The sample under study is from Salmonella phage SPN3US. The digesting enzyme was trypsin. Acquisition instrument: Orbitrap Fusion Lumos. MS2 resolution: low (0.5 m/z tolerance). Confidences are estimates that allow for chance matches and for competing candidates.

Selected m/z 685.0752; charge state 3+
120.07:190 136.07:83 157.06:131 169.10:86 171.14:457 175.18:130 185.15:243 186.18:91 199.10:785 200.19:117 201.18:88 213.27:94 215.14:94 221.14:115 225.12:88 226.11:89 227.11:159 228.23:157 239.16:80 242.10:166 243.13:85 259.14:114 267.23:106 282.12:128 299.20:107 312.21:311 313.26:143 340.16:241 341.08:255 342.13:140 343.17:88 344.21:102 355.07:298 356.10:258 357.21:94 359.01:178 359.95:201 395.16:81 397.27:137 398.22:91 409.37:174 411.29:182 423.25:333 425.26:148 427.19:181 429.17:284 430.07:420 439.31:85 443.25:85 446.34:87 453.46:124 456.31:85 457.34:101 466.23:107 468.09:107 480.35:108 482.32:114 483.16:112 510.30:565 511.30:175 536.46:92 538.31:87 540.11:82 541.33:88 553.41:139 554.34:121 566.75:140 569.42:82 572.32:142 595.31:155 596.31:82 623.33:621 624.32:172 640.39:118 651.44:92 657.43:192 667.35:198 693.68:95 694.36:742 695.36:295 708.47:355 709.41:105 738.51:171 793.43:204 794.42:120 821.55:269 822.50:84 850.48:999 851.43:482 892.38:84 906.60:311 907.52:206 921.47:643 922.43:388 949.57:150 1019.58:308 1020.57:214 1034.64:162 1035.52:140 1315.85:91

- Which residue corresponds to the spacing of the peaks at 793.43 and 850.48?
  The spacing comes out at 57.05. That corresponds to glycine (G), residue mass 57.02.

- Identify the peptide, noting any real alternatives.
  VVLPELSPALIAGVALSFTR
ID confidence: 99%
Close rivals: none

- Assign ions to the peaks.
  175.18: y1, 423.25: y3, 623.33: y5, 694.36: y6, 793.43: y7, 850.48: y8, 921.47: y9, 1034.64: y10, 1315.85: y13, 199.10: b2, 312.21: b3, 538.31: b5, 651.44: b6, 738.51: b7, 906.60: b9, 1019.58: b10, 566.75: b11++, 157.06: y1-H2O, 259.14: y2-NH3, 171.14: a2, 510.30: y4 or b10++, 120.07: imm. F, 624.32: y5 isotope, 695.36: y6 isotope, 794.42: y7 isotope, 851.43: y8 isotope, 907.52: b9 isotope, 922.43: y9 isotope, 1020.57: b10 isotope

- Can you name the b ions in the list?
  b2, b3, b5, b6, b7, b9, b10 and b11.

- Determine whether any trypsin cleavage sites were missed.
  Missed cleavages: none.